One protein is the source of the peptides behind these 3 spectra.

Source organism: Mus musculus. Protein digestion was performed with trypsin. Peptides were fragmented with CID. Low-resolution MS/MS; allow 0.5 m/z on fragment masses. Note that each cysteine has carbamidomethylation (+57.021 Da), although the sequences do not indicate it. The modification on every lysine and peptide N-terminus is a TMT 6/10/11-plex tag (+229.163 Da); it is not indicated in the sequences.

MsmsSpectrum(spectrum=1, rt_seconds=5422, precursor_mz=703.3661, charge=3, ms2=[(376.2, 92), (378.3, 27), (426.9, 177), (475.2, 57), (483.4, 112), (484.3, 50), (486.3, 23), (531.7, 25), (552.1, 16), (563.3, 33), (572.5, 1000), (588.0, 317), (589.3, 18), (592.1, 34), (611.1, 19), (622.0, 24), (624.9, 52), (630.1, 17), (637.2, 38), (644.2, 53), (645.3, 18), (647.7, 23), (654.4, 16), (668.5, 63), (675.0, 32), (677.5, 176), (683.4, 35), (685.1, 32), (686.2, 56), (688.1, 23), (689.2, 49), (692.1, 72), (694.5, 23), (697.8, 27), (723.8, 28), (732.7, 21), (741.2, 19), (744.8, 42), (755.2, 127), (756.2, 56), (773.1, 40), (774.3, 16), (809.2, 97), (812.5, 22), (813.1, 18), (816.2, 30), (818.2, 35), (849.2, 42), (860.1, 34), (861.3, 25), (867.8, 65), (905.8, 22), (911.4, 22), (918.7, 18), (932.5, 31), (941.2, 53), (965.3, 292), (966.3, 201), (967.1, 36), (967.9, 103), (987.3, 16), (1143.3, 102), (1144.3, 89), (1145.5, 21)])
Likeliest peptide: SFQYPLPWSECPVIR (99%)
Assigned peaks: 426.9 -> b5++, 483.4 -> b6++, 531.7 -> b7++, 572.5 -> y9++, 592.1 -> b3, 644.2 -> y5, 645.3 -> y5 M+1, 677.5 -> y11++, 732.7 -> b10++, 755.2 -> b4, 773.1 -> y6, 774.3 -> y6 M+1, 965.3 -> b6, 966.3 -> b6 M+1, 967.9 -> b14++, 1143.3 -> y9, 1144.3 -> y9 M+1

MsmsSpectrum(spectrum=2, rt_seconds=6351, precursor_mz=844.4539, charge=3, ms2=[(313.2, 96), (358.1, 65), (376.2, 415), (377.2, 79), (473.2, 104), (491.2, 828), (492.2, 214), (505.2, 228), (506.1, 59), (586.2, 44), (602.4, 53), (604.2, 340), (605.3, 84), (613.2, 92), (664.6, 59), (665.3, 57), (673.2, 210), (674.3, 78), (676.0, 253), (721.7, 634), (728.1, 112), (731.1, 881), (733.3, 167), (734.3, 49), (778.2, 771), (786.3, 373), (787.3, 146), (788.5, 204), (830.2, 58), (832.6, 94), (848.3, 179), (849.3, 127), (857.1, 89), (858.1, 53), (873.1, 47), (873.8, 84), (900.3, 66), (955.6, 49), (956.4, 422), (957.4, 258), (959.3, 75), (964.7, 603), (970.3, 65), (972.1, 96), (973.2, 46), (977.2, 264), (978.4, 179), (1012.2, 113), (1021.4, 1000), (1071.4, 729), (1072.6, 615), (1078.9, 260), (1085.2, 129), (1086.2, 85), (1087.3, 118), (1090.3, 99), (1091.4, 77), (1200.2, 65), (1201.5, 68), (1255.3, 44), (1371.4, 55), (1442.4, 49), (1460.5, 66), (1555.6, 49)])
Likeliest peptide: QFPALGLDPCLLEDELDK (99%)
Assigned peaks: 376.2 -> y1, 377.2 -> y1 M+1, 491.2 -> y2, 492.2 -> y2 M+1, 505.2 -> b2, 506.1 -> b2 M+1, 586.2 -> y3-H2O, 604.2 -> y3, 605.3 -> y3 M+1, 664.6 -> b10++, 673.2 -> b4, 674.3 -> b4 M+1, 721.7 -> b11++, 731.1 -> y10++, 733.3 -> y4, 734.3 -> y4 M+1, 778.2 -> b12++, 786.3 -> b5, 787.3 -> b5 M+1, 788.5 -> y11++, 848.3 -> y5, 873.8 -> y13++, 900.3 -> b14++, 956.4 -> b7, 957.4 -> b7 M+1, 959.3 -> y6-H2O, 964.7 -> b15++, 977.2 -> y6, 1012.2 -> b16-H2O++, 1021.4 -> b16++, 1071.4 -> b8, 1072.6 -> b8 M+1, 1087.3 -> y17++, 1090.3 -> y7, 1091.4 -> y7 M+1, 1460.5 -> y10

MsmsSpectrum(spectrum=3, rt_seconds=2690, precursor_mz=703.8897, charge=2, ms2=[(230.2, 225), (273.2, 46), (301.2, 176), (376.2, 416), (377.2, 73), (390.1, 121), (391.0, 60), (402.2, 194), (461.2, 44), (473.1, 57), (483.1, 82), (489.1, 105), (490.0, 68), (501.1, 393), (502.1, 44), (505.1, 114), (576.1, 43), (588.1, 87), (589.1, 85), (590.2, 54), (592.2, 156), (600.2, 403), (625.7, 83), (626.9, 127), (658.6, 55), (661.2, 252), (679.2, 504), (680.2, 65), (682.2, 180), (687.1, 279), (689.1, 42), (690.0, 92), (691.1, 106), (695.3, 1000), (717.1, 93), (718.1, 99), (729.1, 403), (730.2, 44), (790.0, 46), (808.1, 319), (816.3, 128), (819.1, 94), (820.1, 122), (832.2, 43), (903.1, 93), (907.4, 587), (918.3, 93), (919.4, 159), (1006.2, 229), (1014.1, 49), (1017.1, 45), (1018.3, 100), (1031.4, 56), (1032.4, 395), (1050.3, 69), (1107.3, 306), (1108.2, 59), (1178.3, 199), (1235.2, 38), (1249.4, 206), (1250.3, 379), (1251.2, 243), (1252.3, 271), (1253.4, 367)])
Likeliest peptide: CVVENAEK (99%)
Assigned peaks: 376.2 -> y1, 377.2 -> y1 M+1, 390.1 -> b1, 461.2 -> a2, 489.1 -> b2, 505.1 -> y2, 576.1 -> y3, 588.1 -> b3, 695.3 -> prec-H2O++, 918.3 -> y6, 1031.4 -> b7

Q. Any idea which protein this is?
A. Sodium-dependent neutral amino acid transporter SLC6A17 (Slc6a17, Q8BJI1).

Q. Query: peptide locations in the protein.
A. SFQYPLPWSECPVIR (171-185), CVVENAEK (366-373), QFPALGLDPCLLEDELDK (416-433).

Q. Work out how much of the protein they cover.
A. 6% coverage, from 41 of 727 residues.